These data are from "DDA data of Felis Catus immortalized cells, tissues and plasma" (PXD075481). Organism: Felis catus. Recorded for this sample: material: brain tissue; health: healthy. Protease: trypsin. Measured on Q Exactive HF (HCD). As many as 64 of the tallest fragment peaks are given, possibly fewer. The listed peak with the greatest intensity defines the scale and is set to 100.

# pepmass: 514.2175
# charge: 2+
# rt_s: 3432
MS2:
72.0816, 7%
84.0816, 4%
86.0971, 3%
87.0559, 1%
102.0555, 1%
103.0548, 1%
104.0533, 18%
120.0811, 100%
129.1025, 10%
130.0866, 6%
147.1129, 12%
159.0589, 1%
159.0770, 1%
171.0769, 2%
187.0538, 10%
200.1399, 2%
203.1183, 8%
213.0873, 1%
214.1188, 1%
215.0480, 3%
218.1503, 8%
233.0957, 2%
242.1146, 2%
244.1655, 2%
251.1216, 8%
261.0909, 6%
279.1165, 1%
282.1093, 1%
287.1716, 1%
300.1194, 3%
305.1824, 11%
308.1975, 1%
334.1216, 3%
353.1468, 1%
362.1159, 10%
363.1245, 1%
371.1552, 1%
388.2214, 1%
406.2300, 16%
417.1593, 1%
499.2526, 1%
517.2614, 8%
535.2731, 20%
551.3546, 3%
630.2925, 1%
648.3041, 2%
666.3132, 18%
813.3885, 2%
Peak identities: 147.1129 -> y1; 218.1503 -> y2; 305.1824 -> y3; 406.2300 -> y4; 535.2731 -> y5; 666.3132 -> y6; 813.3885 -> y7; 215.0480 -> b2; 362.1159 -> b3; 129.1025 -> y1-H2O; 130.0866 -> y1-NH3; 200.1399 -> y2-H2O; 287.1716 -> y3-H2O; 388.2214 -> y4-H2O; 517.2614 -> y5-H2O; 648.3041 -> y6-H2O; 187.0538 -> a2; 334.1216 -> a3; 159.0770 -> int. SA; 233.0957 -> int. ME-CO; 251.1216 -> int. FM-CO; 261.0909 -> int. ME; 279.1165 -> int. FM; 84.0816 -> K-NH3 immonium; 102.0555 -> E immonium; 104.0533 -> M immonium; 120.0811 -> F immonium
Proposed peptide: C[Pyro-carbamidomethyl]AFMETSAK
Confidence: moderate, 75%
Could also be: anything else - very low, 25%